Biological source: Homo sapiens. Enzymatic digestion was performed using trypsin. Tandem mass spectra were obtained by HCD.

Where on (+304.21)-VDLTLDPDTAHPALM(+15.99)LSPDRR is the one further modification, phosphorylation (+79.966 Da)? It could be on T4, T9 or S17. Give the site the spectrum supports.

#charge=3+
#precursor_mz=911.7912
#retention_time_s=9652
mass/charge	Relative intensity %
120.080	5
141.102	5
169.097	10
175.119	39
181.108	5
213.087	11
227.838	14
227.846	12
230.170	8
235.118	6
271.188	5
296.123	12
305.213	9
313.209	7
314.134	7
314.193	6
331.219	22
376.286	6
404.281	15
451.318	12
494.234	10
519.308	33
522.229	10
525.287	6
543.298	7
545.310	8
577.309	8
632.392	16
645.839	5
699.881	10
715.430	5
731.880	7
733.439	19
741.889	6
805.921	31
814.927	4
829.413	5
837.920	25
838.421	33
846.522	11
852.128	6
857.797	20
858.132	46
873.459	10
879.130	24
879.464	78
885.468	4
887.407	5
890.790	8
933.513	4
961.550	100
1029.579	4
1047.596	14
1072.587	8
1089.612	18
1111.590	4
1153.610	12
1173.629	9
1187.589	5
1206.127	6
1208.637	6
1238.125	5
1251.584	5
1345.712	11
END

The observation of b11^2 at 741.889, y10 at 1251.584 and b10 at 1345.712 is consistent with S17 and inconsistent with T9. Localization to S17 is in line with b4 at 733.439, b5 at 846.522 and b6 at 961.550; localization to T4 is not. The site of modification is S17; the peptide is (+304.21)-VDLTLDPDTAHPALM(+15.99)LS(+79.97)PDRR.

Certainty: secure, 99%
Marked peaks:
internal PA-CO: 141.102
internal PA: 169.097
y1: 175.119
internal DP: 213.087
internal HP: 235.118
internal PDT-H2O: 296.123
whole tag: 305.213
y2-H2O: 313.209
internal PDT: 314.134
y2-NH3: 314.193
y2: 331.219
a1: 376.286
b1: 404.281
b2: 519.308
internal PDTAH: 522.229
y4-H2O: 525.287
y4: 543.298
y10-H3PO4^2: 577.309
b3: 632.392
y11-H3PO4^2: 645.839
b4-H2O: 715.430
y13-H3PO4^2: 731.880
b4: 733.439
b11^2: 741.889
y15-H3PO4^2: 837.920
y15-H3PO4^2 M+1: 838.421
b5: 846.522
prec-H3PO4^3: 879.130
b6: 961.550
y10-H3PO4: 1153.610
b8: 1173.629
y10-CH4SO: 1187.589
y10: 1251.584
b10: 1345.712